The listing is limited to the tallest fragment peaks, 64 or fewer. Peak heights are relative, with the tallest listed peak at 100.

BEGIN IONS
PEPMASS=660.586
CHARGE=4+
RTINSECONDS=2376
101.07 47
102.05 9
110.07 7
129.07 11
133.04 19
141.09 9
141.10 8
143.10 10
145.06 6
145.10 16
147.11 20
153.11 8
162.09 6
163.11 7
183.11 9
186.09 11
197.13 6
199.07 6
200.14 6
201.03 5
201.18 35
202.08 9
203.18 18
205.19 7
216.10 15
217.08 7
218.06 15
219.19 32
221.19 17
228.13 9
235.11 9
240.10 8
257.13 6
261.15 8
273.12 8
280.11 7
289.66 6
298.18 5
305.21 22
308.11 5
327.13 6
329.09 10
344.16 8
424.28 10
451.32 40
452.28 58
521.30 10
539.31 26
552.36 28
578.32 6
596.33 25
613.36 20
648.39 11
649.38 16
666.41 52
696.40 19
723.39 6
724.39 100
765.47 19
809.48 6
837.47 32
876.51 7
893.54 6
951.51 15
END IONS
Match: (itraq8)-FSGQLNSEGC(cam)FSQQVNTK(itraq8)
Certainty: confident
Modified residues: an iTRAQ 8-plex tag on the N-terminus, carbamidomethylation on C10 and an iTRAQ 8-plex tag on K18
Chemical formula: C99[13C]14H179N31[15N]2O37S
Monoisotopic mass: 2638.3271 Da
Explained intensity: 68%
Observed mass: 2638.315 Da
Order not fixed by the main ion series: S7-Q13
Marked peaks:
  451.32 y1
  552.36 y2
  666.41 y3
  765.47 y4
  893.54 y5
  452.28 b1
  539.31 b2
  596.33 b3
  724.39 b4
  837.47 b5
  951.51 b6
  648.39 y3-H2O
  649.38 y3-NH3
  876.51 y5-NH3
  521.30 b2-H2O
  578.32 b3-H2O
  424.28 a1
  696.40 a4
  809.48 a5
  145.06 int SG
  186.09 int GQ
  200.14 int LN-CO
  202.08 int NS
  216.10 int SQ
  218.06 int GC(cam)
  228.13 int LN
  235.11 int FS
  273.12 int SGQ
  280.11 int C(cam)F-CO
  308.11 int C(cam)F
  344.16 int SQQ
  101.07 Q immonium
  102.05 E immonium
  133.04 C(cam) immonium
  305.21 whole tag

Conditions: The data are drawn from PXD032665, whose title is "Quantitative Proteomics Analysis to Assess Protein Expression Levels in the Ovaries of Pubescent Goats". Material from Capra hircus was analysed. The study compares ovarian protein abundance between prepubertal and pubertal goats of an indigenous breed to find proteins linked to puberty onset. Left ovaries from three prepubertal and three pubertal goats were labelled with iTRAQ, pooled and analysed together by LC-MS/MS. The sample: strain: Anhui white goat; material: ovary; itraq mix: prepubertal and pubertal ovaries. The protease here was trypsin. Spectra from Q Exactive HF.